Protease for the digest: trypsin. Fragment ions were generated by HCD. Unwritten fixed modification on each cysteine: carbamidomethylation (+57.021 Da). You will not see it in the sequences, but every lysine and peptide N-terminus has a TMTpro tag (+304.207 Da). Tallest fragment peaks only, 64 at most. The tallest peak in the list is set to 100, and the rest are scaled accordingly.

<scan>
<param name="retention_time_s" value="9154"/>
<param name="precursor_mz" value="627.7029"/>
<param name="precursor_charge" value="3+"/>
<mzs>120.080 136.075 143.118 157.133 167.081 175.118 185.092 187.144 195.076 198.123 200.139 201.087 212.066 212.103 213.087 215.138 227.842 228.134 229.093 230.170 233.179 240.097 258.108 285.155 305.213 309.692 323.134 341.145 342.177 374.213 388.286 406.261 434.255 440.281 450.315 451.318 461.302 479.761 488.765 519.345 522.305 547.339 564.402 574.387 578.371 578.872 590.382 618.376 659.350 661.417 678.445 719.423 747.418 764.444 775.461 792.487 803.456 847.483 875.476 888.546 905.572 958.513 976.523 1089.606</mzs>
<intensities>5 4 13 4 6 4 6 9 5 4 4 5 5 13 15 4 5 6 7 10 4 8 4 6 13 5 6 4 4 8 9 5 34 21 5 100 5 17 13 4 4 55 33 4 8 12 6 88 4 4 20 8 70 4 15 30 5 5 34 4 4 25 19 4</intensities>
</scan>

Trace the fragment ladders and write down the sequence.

Precursor m/z 627.7029 at 3+ works out to 1880.087 Da neutral mass.

Stepping through the y ions from the C-terminus, beginning from water plus a proton (19.018):
y1 451.318: +432.300 = K(+304.21)
y2 564.402: +113.084 = L/I
y3 678.445: +114.043 = N
y4 792.487: +114.042 = N
y5 905.572: +113.085 = L/I
Taking the last y ion from MH+ leaves 975.52 = residues left unassigned

We read the b series from the N-terminus, starting from a proton (1.007):
b1 434.255: +433.248 = E with the terminal +304.21
b2 547.339: +113.084 = L/I
b3 618.376: +71.037 = A
b4 747.418: +129.042 = E
b5 875.476: +128.058 = Q
b6 976.523: +101.047 = T
b7 1089.606: +113.083 = L/I

Assigned peptide ELAEQTLNNIK, theoretical mass 1880.086 Da. Note that the steps do not separate L from I.

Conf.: confident, 99%
Labelled peaks:
- 187.144: internal TL-CO
- 200.139: internal LN-CO
- 201.087: internal AE
- 215.138: internal TL
- 228.134: internal LN
- 229.093: internal NN
- 240.097: internal EQ-H2O
- 258.108: internal EQ
- 305.213: tag ion
- 342.177: internal LNN
- 406.261: a1
- 434.255: b1
- 451.318: y1
- 519.345: a2
- 547.339: b2
- 564.402: y2
- 590.382: a3
- 618.376: b3
- 661.417: y3-NH3
- 678.445: y3
- 719.423: a4
- 747.418: b4
- 775.461: y4-NH3
- 792.487: y4
- 847.483: a5
- 875.476: b5
- 888.546: y5-NH3
- 905.572: y5
- 958.513: b6-H2O
- 976.523: b6
- 1089.606: b7